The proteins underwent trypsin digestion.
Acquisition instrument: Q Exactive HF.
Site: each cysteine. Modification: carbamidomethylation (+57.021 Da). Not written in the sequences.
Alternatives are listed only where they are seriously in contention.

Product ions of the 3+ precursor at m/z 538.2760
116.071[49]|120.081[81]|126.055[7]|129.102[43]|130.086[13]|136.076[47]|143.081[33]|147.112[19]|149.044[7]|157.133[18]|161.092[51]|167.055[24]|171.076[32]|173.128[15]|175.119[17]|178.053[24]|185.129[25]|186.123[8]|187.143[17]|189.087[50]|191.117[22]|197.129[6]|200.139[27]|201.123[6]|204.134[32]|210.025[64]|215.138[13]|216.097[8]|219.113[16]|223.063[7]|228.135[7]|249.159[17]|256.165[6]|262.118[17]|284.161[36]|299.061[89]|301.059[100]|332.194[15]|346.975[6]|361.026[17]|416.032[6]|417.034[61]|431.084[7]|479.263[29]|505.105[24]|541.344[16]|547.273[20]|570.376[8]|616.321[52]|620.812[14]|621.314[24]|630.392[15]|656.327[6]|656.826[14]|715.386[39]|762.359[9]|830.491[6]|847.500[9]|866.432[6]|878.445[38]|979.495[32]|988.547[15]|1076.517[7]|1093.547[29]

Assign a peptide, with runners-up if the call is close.
STLAFNTYVHFQGK (0.99)

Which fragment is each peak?
147.112 (y1) | 204.134 (y2) | 332.194 (y3) | 479.263 (y4) | 616.321 (y5) | 715.386 (y6) | 878.445 (y7) | 979.495 (y8) | 1093.547 (y9) | 547.273 (y9²⁺) | 620.812 (y10²⁺) | 656.327 (y11²⁺) | 189.087 (b2) | 129.102 (y1-H2O) | 130.086 (y1-NH3) | 186.123 (y2-H2O) | 1076.517 (y9-NH3) | 171.076 (b2-H2O) | 284.161 (b3-H2O) | 161.092 (a2) | 157.133 (internal LA-CO) | 185.129 (internal LA) | 187.143 (internal TL-CO) | 191.117 (internal AF-CO) | 197.129 (internal TL-H2O) | 215.138 (internal TL) | 216.097 (internal NT) | 219.113 (internal AF) | 262.118 (internal FN) | 120.081 (imm F) | 136.076 (imm Y)

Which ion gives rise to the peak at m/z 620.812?
Identity of m/z 620.812: y10²⁺ - the last 10 residues (FNTYVHFQGK), charge 2+.

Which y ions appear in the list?
y1, y2, y3, y4, y5, y6, y7, y8, y9, y10 and y11.